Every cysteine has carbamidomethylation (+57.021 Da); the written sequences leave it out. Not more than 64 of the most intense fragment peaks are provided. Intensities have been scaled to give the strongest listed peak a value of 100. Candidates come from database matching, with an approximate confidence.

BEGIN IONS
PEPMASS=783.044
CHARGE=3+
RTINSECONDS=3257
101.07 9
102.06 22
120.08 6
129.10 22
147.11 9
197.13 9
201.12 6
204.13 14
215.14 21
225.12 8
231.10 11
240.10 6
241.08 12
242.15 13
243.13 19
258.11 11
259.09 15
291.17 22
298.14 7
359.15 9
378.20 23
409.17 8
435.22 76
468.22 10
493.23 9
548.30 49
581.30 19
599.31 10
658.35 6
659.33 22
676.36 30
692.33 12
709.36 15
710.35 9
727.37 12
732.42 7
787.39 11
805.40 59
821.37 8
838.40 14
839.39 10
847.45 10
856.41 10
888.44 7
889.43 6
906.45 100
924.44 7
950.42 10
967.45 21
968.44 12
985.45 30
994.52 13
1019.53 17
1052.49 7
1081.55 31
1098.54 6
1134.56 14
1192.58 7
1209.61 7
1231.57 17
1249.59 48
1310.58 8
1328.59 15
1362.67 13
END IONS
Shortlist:
1) ENKNLQEEIS[+27.9949]DLTEQLGSSGK, good, 90%
PTMs: formylation on S10
Matched intensity: 86%
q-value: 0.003
Protein: Myosin-7 (MYH7, P12883)
Species: Homo sapiens
Ion assignments:
ion	m/z
y1	147.11
y2	204.13
y3	291.17
y4	378.20
y5	435.22
y6	548.30
y7	676.36
y8	805.40
y9	906.45
y10	1019.53
y11	1134.56
y12	1249.59
y13	1362.67
b5	599.31
b6	727.37
b7	856.41
b8	985.45
b8^2	493.23
b9	1098.54
b11	1328.59
y1-H2O	129.10
y7-H2O	658.35
y7-NH3	659.33
y8-H2O	787.39
y9-H2O	888.44
y9-NH3	889.43
y12-H2O	1231.57
b4-H2O	468.22
b5-H2O	581.30
b6-H2O	709.36
b6-NH3	710.35
b7-H2O	838.40
b7-NH3	839.39
b8-H2O	967.45
b8-NH3	968.44
b11-H2O	1310.58
a1	102.06
internal LT-H2O	197.13
internal LT	215.14
internal EI-H2O	225.12
internal TE	231.10
internal QE-H2O	240.10
internal EE-H2O	241.08
internal LQ	242.15
internal EI	243.13
internal QE	258.11
internal EE	259.09
internal TEQ	359.15
Q immonium	101.07

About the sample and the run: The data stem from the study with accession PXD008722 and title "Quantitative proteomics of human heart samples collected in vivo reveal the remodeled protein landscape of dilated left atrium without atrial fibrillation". Taxonomy: Homo sapiens. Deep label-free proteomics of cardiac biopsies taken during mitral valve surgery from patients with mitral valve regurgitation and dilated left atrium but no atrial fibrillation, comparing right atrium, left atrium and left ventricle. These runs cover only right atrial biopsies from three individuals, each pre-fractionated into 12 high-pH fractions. The protease here was trypsin. These are HCD spectra acquired on Q Exactive.